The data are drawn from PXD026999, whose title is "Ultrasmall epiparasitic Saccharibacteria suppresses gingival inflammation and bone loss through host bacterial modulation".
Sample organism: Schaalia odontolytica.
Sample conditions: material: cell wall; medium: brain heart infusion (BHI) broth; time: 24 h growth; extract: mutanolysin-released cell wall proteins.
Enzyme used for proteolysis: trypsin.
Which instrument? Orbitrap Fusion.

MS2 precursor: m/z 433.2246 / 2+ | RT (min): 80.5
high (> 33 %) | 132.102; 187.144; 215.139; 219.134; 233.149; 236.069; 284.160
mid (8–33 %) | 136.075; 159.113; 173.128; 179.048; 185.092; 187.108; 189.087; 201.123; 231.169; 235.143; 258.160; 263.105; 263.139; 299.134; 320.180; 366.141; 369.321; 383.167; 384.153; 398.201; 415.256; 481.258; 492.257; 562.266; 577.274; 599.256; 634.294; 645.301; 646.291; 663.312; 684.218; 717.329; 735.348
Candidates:
1. YVQGNTAL (confidence 0.95)
Chemical formula: C38H60N10O13
Monoisotopic mass: 864.4341 Da
Error: +0.6 ppm
Bonds covered: 4 of 7
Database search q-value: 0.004
Source protein: Phosphoribosylformylglycinamidine synthase subunit PurL (purL, A0A2I1HY97)
Protein positions: 452-459
Neutral mass: 864.435 Da
Order taken from the database: Y1-V2, Q3-N5
Assignments: y1 (132.102); immonium Y (136.075); a2 (235.143); b2 (263.139); b5 (562.266); b6-H2O (645.301); b6-NH3 (646.291); b6 (663.312); b7-NH3 (717.329)